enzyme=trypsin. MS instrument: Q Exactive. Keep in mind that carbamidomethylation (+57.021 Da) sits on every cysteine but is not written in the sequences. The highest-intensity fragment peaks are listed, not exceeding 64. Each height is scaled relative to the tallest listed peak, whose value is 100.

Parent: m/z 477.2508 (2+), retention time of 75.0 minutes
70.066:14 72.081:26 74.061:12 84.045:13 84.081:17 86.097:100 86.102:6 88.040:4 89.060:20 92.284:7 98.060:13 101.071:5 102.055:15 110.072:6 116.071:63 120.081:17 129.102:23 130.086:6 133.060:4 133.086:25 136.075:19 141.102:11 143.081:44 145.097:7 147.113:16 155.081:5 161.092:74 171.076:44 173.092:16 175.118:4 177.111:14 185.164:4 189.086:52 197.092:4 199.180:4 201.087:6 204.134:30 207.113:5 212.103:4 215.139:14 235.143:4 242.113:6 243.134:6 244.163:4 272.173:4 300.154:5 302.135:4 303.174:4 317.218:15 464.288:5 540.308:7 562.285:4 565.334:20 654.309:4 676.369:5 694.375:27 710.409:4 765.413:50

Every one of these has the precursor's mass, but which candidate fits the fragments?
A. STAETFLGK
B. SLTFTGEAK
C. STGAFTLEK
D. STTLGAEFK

A
Looking at matched b and y ions, we get 8 for A, 1 for B, 3 for C and 3 for D.

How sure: 0.99
Peak assignments:
| m/z | ion |
|---|---|
| 86.097 | imm L/I |
| 161.092 | a2 |
| 189.086 | b2 |
| 765.413 | y7 |
| 171.076 | b2-H2O |
| 204.134 | y2 |
| 694.375 | y6 |
| 129.102 | y1-H2O |
| 565.334 | y5 |
| 84.081 | imm K-NH3 |
| 120.081 | imm F |
| 147.113 | y1 |
| 173.092 | int(TA) |
| 317.218 | y3 |
| 102.055 | imm E |
| 84.045 | imm E-H2O |
| 74.061 | imm T |
| 145.097 | int(TA-CO) |
| 201.087 | int(AE) |
| 242.113 | b3-H2O |
| 130.086 | y1-NH3 |
| 464.288 | y4 |
| 155.081 | int(TA-H2O) |
| 676.369 | y6-H2O |
| 302.135 | int(TAE) |